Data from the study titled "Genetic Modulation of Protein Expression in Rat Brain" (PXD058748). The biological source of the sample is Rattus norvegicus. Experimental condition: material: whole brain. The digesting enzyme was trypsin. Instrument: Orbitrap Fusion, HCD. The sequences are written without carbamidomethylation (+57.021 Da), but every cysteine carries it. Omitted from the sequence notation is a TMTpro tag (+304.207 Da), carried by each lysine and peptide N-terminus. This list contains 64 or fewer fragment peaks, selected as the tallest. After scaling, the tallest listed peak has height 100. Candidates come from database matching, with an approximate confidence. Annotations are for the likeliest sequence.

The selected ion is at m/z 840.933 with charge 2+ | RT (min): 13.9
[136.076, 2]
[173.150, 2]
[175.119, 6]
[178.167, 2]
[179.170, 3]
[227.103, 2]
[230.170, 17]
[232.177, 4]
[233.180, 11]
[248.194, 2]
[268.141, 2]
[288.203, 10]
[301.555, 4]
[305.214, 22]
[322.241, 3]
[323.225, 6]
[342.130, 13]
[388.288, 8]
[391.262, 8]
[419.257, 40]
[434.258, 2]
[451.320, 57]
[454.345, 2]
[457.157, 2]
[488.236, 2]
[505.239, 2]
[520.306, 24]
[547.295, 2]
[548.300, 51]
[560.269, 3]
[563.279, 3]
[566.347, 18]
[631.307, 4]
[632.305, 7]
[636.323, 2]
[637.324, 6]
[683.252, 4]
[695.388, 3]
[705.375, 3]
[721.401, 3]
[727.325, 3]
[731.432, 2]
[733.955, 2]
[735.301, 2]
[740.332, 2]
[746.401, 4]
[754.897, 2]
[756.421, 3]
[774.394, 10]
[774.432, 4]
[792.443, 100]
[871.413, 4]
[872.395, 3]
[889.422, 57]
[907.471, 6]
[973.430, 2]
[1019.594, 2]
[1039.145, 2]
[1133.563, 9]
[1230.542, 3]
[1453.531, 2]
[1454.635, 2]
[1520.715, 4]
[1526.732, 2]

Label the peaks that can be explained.
792.443 y4+, 889.422 b5+, 451.320 y1+, 548.300 b2+, 419.257 b1+, 520.306 a2+, 305.214 whole tag, 566.347 y2+, 342.130 PED internal, 774.394 b4+, 1133.563 y7+, 391.262 a1+, 907.471 y5+, 774.432 y4-H2O+, 683.252 PEDPED internal, 871.413 b5-H2O+, 746.401 a4+, 872.395 b5-NH3+, 695.388 y3+, 1230.542 b8+, 457.157 DPED internal, 227.103 EP internal

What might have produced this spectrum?
NEPEDPEDK
Match confidence: 99%

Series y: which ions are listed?
y1, y2, y3, y4, y5 and y7.

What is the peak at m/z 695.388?
m/z 695.388 is assigned as y3+, that is, the last 3 residues (EDK), charge 1+.

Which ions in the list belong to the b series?
b1, b2, b4, b5 and b8.

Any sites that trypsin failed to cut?
It has none.